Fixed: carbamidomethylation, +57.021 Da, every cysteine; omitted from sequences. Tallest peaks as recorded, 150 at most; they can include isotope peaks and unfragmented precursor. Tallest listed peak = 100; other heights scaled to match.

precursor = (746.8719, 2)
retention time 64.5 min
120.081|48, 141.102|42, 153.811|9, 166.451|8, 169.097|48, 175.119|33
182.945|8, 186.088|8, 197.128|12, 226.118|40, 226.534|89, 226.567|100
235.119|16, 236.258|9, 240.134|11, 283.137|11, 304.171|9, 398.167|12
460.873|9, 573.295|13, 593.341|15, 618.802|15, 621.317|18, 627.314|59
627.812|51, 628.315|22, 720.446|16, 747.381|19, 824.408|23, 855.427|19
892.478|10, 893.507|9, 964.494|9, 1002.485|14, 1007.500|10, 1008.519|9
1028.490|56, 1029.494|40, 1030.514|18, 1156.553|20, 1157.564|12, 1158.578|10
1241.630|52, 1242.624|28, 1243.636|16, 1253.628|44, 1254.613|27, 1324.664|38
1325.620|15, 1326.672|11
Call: APAPQGFCAGFTLR
Confidence: 0.99
Alternatives: none found
Modifications: only the fixed ones
Molecular formula: C67H101N19O18S
Monoisotopic mass: 1491.7293 Da
Precursor mass error: -0.0 ppm
Matched intensity: 52%
Cleavages seen: 7 of 13
Source protein: Heme peroxidase (FOMPIDRAFT_1052690, S8DVE2)
Residues: 1067-1080
Neutral mass: 1491.729 Da
Residues the ladder does not order: A1-P2, G6-F7, C8-A9, G10-L13
Assignments:
- y1 +R, 175.119
- y5, 593.341
- y7 +CA, 824.408
- y9 +GF, 1028.490
- y10 +Q, 1156.553
- y11 +P, 1253.628
- y11++, 627.314
- y12 +A, 1324.664
- b2 +AP, 169.097
- b3 +A, 240.134
- y11-NH3++, 618.802
- a2, 141.102
- int. QG, 186.088
- int. PQ, 226.118
- int. PQG, 283.137
- immonium F, 120.081
- y11++ isotope, 627.812
- y11++ 2nd isotope, 628.315
- y9 isotope, 1029.494
- y10 isotope, 1157.564
- y10 2nd isotope, 1158.578

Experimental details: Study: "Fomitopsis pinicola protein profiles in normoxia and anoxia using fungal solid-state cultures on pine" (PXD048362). Sample origin: Fomitopsis pinicola. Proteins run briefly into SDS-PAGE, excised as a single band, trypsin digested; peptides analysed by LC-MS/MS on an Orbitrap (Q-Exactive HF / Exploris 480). The peptides result from digestion with trypsin. Instrument: Orbitrap Exploris 480.